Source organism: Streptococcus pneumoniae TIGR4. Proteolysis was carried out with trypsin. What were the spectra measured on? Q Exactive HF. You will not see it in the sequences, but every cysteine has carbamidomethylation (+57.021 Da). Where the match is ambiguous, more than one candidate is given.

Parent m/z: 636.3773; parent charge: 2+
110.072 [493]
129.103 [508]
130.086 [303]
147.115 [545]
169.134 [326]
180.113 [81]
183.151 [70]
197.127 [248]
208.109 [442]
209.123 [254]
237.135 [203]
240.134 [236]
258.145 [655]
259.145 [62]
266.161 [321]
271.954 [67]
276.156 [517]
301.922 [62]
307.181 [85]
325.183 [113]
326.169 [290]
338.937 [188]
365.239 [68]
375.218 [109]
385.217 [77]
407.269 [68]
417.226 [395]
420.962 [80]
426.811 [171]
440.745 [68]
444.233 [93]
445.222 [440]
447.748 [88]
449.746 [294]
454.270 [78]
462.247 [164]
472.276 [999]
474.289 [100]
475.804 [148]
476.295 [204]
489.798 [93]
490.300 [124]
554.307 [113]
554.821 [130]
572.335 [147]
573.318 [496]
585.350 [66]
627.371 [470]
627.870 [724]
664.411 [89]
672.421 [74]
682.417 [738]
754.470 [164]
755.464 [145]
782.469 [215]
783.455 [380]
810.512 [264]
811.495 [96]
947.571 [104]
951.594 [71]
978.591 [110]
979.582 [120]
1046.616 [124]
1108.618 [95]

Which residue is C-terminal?
It is lysine (K).

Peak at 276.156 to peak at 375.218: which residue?
A gap of 99.062 fits valine (V), residue mass 99.068.

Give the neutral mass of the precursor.
Computed: 1270.740 Da. Method: (m/z − 1.00728) × 2.

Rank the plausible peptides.
1. QPVHKPLPVEK - almost certain

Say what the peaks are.
472.276 y4, 682.417 y6, 627.870 prec-NH3^2, 258.145 y2-H2O, 147.115 y1, 276.156 y2, 129.103 y1-H2O, 573.318 b5-NH3, 110.072 immonium H, 627.371 prec-H2O^2, 208.109 b2-H2O, 445.222 b4-NH3, 783.455 b7-NH3, 169.134 internal PV-CO, 266.161 internal HK, 130.086 y1-NH3, 326.169 internal PVE, 810.512 y7, 197.127 internal PV, 782.469 b7-H2O, 237.135 internal VH, 462.247 b4, 572.335 b5-H2O, 554.821 b10-NH3^2, 1046.616 y9, 979.582 b9-NH3, 325.183 b3, 978.591 b9-H2O, 375.218 y3, 947.571 y8, 474.289 y8^2, 1108.618 b10-NH3, 489.798 b9-H2O^2, 444.233 b4-H2O, 664.411 y6-H2O, 307.181 b3-H2O, 454.270 y4-H2O, 672.421 internal PVHKPL, 407.269 internal PLPV, 585.350 y5

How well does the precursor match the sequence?
Against the calculated m/z of 636.3772, the error is +0.2 ppm.

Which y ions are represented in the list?
y1, y2, y3, y4, y5, y6, y7, y8 and y9.